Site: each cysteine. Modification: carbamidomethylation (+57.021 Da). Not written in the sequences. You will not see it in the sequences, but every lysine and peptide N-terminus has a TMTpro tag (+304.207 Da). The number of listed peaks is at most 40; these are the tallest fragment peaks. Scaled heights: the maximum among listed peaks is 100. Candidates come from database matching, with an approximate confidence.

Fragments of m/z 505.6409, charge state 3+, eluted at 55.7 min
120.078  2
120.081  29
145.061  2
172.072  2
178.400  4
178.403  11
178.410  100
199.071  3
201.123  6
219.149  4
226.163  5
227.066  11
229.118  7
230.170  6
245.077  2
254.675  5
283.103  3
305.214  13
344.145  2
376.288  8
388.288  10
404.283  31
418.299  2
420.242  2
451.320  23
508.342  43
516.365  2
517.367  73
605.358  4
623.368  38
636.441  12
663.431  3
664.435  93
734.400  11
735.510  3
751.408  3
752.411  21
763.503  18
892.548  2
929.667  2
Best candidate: VLFVEDGK, probability 99%
PTMs: only the fixed ones; Calculated mass: 1513.9001 Da; Precursor error: +0.5 ppm; Intensity explained: 74%; Cleavages seen: 7 of 7; Protein match: AP-2 complex subunit beta (AP2B1, P63010); Protein positions: 824-831; Taxon: Homo sapiens; Neutral mass: 1513.901 Da; Order not fixed by the main ion series: none
Marked peaks:
120.081,imm(F)
201.123,int(VE-CO)
226.163,y1++
227.066,int(ED-H2O)
229.118,int(VE)
245.077,int(ED)
254.675,y2++
305.214,whole tag
344.145,int(VED)
376.288,a1
404.283,b1
451.320,y1
508.342,y2
517.367,b2
605.358,y3-H2O
623.368,y3
636.441,a3
664.435,b3
734.400,y4-H2O
735.510,a4
752.411,y4
763.503,b4
892.548,b5

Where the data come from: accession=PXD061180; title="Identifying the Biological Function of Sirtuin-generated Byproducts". The sample material stems from Homo sapiens. Conditions of this sample: strain: HCT116; material: cell lysate; extract: soluble fraction after 48-58 °C heat gradient; multiplexed treatments: water control, O-acetyl-ADP-ribose, ADP-ribose, nicotinamide, NAD, AMP (1 mM each). Enzymatic digestion was performed using trypsin. The mass spectrometer used was Orbitrap Fusion Lumos, with HCD as the fragmentation method.